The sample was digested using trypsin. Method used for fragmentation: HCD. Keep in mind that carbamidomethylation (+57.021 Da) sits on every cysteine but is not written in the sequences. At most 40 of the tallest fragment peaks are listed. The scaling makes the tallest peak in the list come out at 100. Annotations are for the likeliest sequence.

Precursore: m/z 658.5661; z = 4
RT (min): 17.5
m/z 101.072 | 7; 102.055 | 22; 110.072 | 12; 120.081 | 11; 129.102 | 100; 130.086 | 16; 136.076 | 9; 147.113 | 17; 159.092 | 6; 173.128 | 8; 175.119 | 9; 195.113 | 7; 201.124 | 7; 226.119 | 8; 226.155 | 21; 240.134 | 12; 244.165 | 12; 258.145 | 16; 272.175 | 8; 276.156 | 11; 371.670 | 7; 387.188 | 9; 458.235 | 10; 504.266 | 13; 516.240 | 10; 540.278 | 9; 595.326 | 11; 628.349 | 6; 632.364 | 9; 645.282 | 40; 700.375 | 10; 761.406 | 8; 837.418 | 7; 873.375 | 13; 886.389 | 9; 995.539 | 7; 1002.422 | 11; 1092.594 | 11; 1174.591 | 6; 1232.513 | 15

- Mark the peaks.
  y1	147.113
y2	276.156
y4	504.266
y5	632.364
y6	761.406
y11	1174.591
y13 2+	700.375
b4	516.240
b5	645.282
b6 2+	371.670
b7	873.375
b8	1002.422
b10	1232.513
b16 2+	886.389
y1-H2O	129.102
y1-NH3	130.086
y2-H2O	258.145
y3-H2O	387.188
a1	102.055
int PK	226.155
int PKGAAD	540.278

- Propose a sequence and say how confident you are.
  ERTEEPMETEPKGAADVEKVEEK, confident, 99%